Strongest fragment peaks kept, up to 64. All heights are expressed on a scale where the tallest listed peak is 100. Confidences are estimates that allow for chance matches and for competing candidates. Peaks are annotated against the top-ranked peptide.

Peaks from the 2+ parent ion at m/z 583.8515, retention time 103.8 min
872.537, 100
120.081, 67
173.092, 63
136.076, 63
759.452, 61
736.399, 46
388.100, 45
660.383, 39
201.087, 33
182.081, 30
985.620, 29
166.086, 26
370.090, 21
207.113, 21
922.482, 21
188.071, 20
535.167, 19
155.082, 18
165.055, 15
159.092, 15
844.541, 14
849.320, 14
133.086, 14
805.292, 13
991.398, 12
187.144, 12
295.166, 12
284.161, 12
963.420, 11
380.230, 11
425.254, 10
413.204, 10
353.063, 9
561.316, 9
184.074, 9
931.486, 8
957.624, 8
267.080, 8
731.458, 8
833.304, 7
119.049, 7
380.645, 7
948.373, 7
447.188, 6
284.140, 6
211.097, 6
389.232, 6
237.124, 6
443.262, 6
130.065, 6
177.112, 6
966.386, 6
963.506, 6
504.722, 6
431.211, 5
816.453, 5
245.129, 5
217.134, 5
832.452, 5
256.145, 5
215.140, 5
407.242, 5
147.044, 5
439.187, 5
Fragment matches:
182.081 → y(1)
295.166 → y(2)
561.316 → b(4)
660.383 → b(5)
759.452 → b(6)
380.230 → b(6)^2+
872.537 → b(7)
985.620 → b(8)
731.458 → a(6)
844.541 → a(7)
957.624 → a(8)
136.076 → immonium Y
Putative peptide: RYLQVVLLY (99%)
PTMs: none | Molecular formula: C57H91N13O13 | Precursor mass error: +2.2 ppm | Explained intensity: 35% | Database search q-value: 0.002 | Source protein: Neuropeptide S receptor (NPSR1, Q6W5P4) | Protein positions: 125-133 | Organism: Homo sapiens | Neutral mass: 1165.688 Da | Stretches of unproven order: R1-Q4

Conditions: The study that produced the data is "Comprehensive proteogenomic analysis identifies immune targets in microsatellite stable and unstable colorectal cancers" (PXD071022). The sample derives from Homo sapiens. Sample conditions: material: primary tumor tissue (sigmoid colon); clinical group: colon adenocarcinoma; extract: HLA class I peptides (W6/32 immunoprecipitation). Which protease was used? None; the peptides were measured undigested. The instrument in this experiment was Orbitrap Ascend.